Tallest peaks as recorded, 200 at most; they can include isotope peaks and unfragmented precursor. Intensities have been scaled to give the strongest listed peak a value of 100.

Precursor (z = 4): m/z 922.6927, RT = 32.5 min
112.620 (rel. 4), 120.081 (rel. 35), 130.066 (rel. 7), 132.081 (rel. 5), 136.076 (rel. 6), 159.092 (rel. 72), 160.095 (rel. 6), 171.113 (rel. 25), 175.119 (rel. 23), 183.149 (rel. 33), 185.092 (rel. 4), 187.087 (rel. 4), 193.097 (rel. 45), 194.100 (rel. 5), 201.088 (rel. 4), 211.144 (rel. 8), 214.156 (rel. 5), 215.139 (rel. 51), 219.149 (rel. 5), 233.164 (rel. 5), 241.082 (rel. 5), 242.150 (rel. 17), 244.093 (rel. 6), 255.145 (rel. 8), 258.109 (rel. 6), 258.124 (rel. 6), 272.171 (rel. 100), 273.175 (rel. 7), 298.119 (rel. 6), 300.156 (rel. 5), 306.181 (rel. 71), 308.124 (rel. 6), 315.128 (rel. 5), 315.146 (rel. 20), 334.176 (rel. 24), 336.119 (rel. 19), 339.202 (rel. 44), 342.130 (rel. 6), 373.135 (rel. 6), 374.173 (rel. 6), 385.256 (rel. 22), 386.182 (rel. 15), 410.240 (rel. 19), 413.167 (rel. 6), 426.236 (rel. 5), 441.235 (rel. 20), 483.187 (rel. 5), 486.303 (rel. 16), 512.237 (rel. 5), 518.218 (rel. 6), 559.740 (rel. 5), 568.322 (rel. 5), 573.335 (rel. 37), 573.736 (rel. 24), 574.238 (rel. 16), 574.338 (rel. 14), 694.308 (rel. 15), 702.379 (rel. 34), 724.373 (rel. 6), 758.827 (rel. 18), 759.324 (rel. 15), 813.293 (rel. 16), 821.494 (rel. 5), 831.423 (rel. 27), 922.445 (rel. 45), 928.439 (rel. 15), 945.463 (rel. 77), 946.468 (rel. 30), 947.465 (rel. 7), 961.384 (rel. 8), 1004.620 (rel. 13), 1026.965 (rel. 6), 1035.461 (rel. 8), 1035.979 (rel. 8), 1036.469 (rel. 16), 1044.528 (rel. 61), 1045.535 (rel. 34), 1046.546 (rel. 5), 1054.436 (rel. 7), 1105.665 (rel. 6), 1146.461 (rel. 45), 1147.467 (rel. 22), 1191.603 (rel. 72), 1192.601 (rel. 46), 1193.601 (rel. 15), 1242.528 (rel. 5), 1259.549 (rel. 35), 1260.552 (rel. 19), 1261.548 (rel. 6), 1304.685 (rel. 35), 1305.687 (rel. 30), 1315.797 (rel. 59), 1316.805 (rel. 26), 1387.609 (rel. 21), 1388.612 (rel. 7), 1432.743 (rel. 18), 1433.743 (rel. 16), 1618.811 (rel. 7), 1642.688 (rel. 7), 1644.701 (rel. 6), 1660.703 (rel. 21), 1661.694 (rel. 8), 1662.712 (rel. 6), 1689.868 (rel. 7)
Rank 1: [Carbamidomethyl]-YLC[Carbamidomethyl]GAHSDGQLQEGSPIQAWQLFVNEESTIPR (0.35); YLC[Carbamidomethyl]GAH[Carbamidomethyl]SDGQLQEGSPIQAWQLFVNEESTIPR (0.05)
Same sequence; the site is what is uncertain.
Neutral mass: 3686.742 Da
Peak annotations (best match): 120.081 (Imm-F), 136.076 (Imm-Y), 159.092 (Imm-W), 160.095 (Imm-W iso1), 175.119 (y1), 183.149 (internal PI-28), 185.092 (internal SP), 193.097 (a1), 194.100 (a1 iso1), 211.144 (internal PI), 214.156 (internal QL-28), 215.139 (internal TI), 242.150 (internal QL), 244.093 (internal NE), 255.145 (y2-17), 258.109 (internal QE), 258.124 (internal AW), 272.171 (y2), 273.175 (y2 iso1), 306.181 (a2), 315.128 (internal QEG), 315.146 (internal WQ), 334.176 (b2), 339.202 (internal PIQ), 373.135 (internal NEE), 385.256 (y3), 386.182 (internal QAW), 410.240 (internal PIQA), 426.236 (internal SPIQ), 486.303 (y4), 573.335 (y5), 573.736 (b10^2), 574.238 (b10^2 iso1), 574.338 (y5 iso1), 694.308 (b12^2), 702.379 (y6), 724.373 (internal PIQAWQ), 758.827 (b13^2), 759.324 (b13^2 iso1), 831.423 (y7), 928.439 (y8-17), 945.463 (y8), 946.468 (y8 iso1), 947.465 (y8 iso2), 961.384 (b8), 1026.965 (b19-17^2), 1044.528 (y9), 1045.535 (y9 iso1), 1046.546 (y9 iso2), 1146.461 (b10), 1147.467 (b10 iso1), 1191.603 (y10), 1192.601 (y10 iso1), 1193.601 (y10 iso2), 1242.528 (b11-17), 1259.549 (b11), 1260.552 (b11 iso1), 1261.548 (b11 iso2), 1304.685 (y11), 1305.687 (y11 iso1), 1387.609 (b12), 1388.612 (b12 iso1), 1432.743 (y12), 1433.743 (y12 iso1), 1618.811 (y13), 1642.688 (b15-18), 1660.703 (b15), 1661.694 (b15 iso1), 1662.712 (b15 iso2), 1689.868 (y14)

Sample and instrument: Sampled organism(s): Homo sapiens. The sample: material: sputum. Protein cleavage by trypsin. For these measurements the instrument was Q Exactive HF.